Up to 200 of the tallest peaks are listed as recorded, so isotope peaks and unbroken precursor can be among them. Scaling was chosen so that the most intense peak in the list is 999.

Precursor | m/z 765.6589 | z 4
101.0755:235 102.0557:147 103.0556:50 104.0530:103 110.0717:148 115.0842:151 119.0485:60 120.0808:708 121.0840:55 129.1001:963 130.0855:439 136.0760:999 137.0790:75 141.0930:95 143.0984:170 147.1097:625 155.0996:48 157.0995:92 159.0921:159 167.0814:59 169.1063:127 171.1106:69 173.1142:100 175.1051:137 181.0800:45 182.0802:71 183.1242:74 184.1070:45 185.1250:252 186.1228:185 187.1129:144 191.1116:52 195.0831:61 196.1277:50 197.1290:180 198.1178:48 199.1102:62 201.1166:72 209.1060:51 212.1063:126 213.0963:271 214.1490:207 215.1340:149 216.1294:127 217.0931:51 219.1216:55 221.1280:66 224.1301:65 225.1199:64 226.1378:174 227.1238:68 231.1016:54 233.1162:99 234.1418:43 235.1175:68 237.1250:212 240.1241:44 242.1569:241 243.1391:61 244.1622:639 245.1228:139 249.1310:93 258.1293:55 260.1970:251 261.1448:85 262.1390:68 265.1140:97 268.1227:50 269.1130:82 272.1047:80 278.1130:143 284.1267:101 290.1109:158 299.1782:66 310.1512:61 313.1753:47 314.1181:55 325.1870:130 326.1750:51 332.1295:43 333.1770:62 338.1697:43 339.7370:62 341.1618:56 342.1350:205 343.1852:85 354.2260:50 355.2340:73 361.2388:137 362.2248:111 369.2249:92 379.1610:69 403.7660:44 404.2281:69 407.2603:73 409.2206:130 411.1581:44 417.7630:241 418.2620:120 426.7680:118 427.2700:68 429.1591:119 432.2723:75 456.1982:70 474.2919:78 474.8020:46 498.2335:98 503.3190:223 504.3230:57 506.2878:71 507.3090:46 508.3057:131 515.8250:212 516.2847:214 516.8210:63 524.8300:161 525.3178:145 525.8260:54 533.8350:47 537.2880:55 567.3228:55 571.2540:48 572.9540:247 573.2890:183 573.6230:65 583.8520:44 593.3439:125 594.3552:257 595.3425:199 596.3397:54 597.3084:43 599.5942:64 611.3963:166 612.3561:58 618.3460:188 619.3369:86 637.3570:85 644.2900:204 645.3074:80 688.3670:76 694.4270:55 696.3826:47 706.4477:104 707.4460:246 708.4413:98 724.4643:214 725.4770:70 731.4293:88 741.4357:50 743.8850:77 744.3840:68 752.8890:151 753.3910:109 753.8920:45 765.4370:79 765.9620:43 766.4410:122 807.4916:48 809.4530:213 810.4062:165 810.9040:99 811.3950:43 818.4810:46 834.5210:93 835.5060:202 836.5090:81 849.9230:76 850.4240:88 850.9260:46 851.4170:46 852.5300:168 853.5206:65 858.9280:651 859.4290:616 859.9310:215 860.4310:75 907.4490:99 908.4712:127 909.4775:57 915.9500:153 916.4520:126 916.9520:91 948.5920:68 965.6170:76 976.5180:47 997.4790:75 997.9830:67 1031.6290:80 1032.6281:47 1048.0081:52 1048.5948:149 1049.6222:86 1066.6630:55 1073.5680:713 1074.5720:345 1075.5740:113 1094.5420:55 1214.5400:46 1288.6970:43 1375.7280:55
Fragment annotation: 260.20 is y2; 503.32 is y5; 618.35 is y6; 731.43 is y7; 976.52 is y9; 1073.57 is y10; 537.29 is y10^2; 1288.70 is y12; 1375.73 is y13; 688.37 is y13^2; 752.89 is y14^2; 810.41 is y15^2; 858.93 is y16^2; 572.95 is y16^3; 915.95 is y17^2; 997.48 is y18^2; 1048.01 is y19^2; 355.23 is b3; 852.53 is b7; 426.77 is b7^2; 965.62 is b8; 1066.66 is b9; 533.84 is b9^2; 130.09 is y1-NH3; 743.89 is y14-H2O^2; 849.92 is y16-H2O^2; 594.36 is b5-NH3; 707.45 is b6-NH3; 354.23 is b6-NH3^2; 834.52 is b7-H2O; 835.51 is b7-NH3; 417.76 is b7-H2O^2; 948.59 is b8-NH3; 474.80 is b8-NH3^2; 524.83 is b9-H2O^2; 525.32 is b9-NH3^2; 379.16 is int(TYN); 429.16 is int(PDES); 571.25 is int(PNMID); 644.29 is int(PDESSK); 102.06 is immonium E; 104.05 is immonium M; 136.08 is immonium Y; 137.08 is immonium Y 13C; 418.26 is b7-H2O^2 13C; 427.27 is b7^2 13C; 504.32 is y5 13C; 573.29 is y16^3 13C; 573.62 is y16^3 13C2; 744.38 is y14-H2O^2 13C; 753.39 is y14^2 13C; 753.89 is y14^2 13C2; 810.90 is y15^2 13C; 836.51 is b7-NH3 13C; 850.42 is y16-H2O^2 13C; 850.93 is y16-H2O^2 13C2; 859.43 is y16^2 13C; 859.93 is y16^2 13C2; 860.43 is y16^2 13C3; 916.45 is y17^2 13C; 916.95 is y17^2 13C2; 997.98 is y18^2 13C; 1074.57 is y10 13C; 1075.57 is y10 13C2
Call: QLIK[+57.0215]AIQLTYNPDESSKPNMIDAATLK (70%)

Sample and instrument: The study's record names Homo sapiens and Mycobacterium tuberculosis H37Rv. Recorded for this sample: material: exhaled breath condensate; extract: total protein, trypsin digest. Cleaved with trypsin. Mass spectrometer used: Q Exactive HF-X.